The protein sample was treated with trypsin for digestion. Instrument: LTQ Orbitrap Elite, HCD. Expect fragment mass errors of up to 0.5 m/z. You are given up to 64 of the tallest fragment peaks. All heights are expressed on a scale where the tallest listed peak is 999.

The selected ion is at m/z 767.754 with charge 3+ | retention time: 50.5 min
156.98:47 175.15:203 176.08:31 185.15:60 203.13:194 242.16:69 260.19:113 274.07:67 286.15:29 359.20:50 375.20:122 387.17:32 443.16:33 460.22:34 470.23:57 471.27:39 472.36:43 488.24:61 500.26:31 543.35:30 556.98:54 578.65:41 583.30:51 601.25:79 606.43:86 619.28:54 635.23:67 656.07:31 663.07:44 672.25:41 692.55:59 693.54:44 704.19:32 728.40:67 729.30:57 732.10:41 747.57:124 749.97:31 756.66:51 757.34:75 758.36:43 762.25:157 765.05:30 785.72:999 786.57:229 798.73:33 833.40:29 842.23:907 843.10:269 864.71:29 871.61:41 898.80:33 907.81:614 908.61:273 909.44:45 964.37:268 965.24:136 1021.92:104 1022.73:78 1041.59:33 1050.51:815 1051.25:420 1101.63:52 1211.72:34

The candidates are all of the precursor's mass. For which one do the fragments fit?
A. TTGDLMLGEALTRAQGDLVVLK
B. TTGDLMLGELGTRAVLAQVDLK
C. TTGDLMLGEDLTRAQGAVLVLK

Answer: C

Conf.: 0.99
Peak labels: y15^2 = 785.72 | y16^2 = 842.23 | y20^2 = 1050.51 | y17^2 = 907.81 | y18^2 = 964.37 | a2 = 175.15 | b2 = 203.13 | b4 = 375.20 | y2 or b3 = 260.19 | y19^2 or b20^2 = 1021.92 | b6-H2O = 601.25 | y12^2 = 635.23 | b5 = 488.24 | b2-H2O = 185.15 | y13^2 = 692.55 | b5-H2O = 470.23 | b6 = 619.28 | y3 = 359.20 | y4 = 472.36 | y11^2 = 578.65